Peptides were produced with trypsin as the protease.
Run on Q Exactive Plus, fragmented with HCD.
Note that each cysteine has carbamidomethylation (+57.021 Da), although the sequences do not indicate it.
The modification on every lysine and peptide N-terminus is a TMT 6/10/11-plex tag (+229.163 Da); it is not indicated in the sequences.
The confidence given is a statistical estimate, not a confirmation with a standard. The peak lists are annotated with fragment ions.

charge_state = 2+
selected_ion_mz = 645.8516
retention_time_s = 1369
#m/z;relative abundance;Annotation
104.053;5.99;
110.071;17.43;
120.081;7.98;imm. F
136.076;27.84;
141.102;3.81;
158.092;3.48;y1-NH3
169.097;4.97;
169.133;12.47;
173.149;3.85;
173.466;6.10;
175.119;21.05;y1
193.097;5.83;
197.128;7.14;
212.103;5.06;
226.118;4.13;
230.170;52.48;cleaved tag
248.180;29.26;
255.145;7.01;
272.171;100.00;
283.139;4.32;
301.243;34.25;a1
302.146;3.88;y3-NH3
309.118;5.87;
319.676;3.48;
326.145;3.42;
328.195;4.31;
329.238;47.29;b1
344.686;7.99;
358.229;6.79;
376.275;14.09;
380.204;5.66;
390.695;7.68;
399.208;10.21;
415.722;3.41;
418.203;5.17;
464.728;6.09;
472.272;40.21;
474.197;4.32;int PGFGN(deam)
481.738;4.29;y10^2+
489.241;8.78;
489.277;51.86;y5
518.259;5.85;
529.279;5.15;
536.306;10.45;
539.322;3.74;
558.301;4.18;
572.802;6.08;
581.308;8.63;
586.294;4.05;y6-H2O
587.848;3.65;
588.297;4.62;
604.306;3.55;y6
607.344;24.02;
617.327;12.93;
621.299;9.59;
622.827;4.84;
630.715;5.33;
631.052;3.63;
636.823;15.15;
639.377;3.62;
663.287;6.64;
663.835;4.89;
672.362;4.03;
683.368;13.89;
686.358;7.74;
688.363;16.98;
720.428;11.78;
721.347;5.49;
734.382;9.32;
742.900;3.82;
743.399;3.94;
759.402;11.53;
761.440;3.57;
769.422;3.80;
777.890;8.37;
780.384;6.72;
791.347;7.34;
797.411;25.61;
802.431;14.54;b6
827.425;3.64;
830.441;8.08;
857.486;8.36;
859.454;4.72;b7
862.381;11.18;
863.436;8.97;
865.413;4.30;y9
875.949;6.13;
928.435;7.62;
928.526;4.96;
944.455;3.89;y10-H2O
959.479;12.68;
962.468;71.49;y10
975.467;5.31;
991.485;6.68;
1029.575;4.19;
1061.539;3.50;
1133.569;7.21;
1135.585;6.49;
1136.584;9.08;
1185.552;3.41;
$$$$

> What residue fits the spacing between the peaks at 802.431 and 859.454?
The interval measures 57.023 and matches glycine (G), residue mass 57.021.

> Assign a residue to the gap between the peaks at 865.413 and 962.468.
The difference is 97.055, which corresponds to proline (P), residue mass 97.053.

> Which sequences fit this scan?
VPGFGN(deam)GLGSR [99%]

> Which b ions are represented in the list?
b1, b6 and b7.

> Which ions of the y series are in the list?
y1, y5, y6, y9 and y10.

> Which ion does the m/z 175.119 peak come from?
It is y1 at m/z 175.119: the last residue (R), charge 1+.